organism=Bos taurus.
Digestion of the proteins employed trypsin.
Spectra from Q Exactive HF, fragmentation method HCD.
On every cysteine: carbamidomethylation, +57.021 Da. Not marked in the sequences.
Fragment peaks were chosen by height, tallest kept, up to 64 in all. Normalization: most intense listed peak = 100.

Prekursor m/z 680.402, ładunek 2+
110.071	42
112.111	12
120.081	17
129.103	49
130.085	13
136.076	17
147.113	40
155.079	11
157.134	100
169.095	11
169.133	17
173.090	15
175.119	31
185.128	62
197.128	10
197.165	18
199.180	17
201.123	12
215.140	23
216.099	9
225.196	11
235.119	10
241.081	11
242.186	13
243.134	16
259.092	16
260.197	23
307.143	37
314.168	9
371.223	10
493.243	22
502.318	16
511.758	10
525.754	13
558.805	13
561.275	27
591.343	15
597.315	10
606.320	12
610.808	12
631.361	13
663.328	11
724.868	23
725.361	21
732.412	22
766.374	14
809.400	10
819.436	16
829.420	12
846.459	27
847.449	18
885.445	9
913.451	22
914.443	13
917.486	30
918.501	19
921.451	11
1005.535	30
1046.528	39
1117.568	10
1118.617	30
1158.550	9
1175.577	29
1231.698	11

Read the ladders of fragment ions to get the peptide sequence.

For the precursor at m/z 680.402 in charge state 2+, the neutral mass is 1358.789 Da.

y ladder as read from the C-terminus, with water plus a proton (19.018) as the base:
y1 147.113: +128.095 = K
y2 307.143: +160.030 = C(+57.02)
y4 493.243: +186.100 = possibly S + V
y5 606.320: +113.077 = L/I
y7 819.436: +213.116 = possibly G + R, or N + V
y8 918.501: +99.065 = V
y9 1005.535: +87.034 = S
y10 1118.617: +113.082 = L/I
y11 1231.698: +113.081 = L/I
The whole peptide (MH+) lies 128.10 above the last y ion, matching K

Combined: KLLSV(213.116 Da)L(186.100 Da)CK. These steps give only the mass of each gap. Any L could be I.

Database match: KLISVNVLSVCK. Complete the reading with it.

The gap of 213.116 is NV, calculated 213.111.
The gap of 186.100 is SV, calculated 186.100.
The whole peptide comes to 1358.796 Da, against 1358.789 measured.

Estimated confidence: 99%
Identified fragments:
  147.113 y1
  307.143 y2
  493.243 y4
  606.320 y5
  819.436 y7
  918.501 y8
  1005.535 y9
  1118.617 y10
  1231.698 y11
  242.186 b2
  129.103 y1-H2O
  130.085 y1-NH3